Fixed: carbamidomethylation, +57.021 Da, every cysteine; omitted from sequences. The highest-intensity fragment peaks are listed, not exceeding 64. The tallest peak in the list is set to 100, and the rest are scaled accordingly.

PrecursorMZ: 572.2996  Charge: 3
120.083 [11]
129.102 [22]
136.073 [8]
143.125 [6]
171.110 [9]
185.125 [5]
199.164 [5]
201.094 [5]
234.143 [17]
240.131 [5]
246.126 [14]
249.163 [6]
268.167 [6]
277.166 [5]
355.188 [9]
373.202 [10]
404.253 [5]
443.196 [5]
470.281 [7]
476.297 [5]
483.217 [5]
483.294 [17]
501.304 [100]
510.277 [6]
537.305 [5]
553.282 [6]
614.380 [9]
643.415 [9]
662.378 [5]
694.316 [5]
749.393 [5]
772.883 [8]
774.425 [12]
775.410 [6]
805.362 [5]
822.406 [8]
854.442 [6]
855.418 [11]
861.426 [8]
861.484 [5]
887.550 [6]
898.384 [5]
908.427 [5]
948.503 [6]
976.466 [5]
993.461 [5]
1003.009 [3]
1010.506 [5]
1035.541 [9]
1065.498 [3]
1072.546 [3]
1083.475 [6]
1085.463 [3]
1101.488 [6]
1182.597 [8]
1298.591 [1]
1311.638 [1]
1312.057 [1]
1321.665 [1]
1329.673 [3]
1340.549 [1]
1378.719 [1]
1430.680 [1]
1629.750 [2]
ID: AVSKFFSSSCIPGISK (99%)
Modified residues: only the fixed ones
Molecular formula: C77H123N19O23S
Theoretical neutral mass: 1713.8760 Da
Precursor mass error: +0.6 ppm
Bond coverage: 9 of 15
Order not shown by the fragments: A1-V2, S3-K4, F6-S8, G13-I14, S15-K16
Annotation:
  120.083 immonium F
  129.102 y1-H2O
  171.110 b2
  234.143 y2
  240.131 b3-H2O
  268.167 int IPG
  404.253 y4
  483.294 y5-H2O
  501.304 y5
  614.380 y6
  662.378 b6-H2O
  749.393 b7-H2O
  772.883 y14^2
  774.425 y7
  854.442 b8
  1083.475 b10-H2O
  1101.488 b10
  1182.597 y11
  1311.638 b12
  1329.673 y12

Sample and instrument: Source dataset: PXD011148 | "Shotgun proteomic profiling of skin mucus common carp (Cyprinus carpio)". The sample derives from Cyprinus carpio. Mucus solubilized in urea/thiourea/CHAPS lysis buffer, sonicated; 1D SDS-PAGE, silver staining, in-gel trypsin digestion; nano-LC on a 25 cm PepMap C18 column, TripleTOF 5600+ with IDA library runs and SWATH quantification. Recorded for this sample: material: skin mucus; treatment: Ichthyophthirius multifiliis exposure by cohabitation; time: 9 days post-exposure; group: exposed 9 days. The protein sample was treated with trypsin for digestion. Acquisition was done on TripleTOF 5600.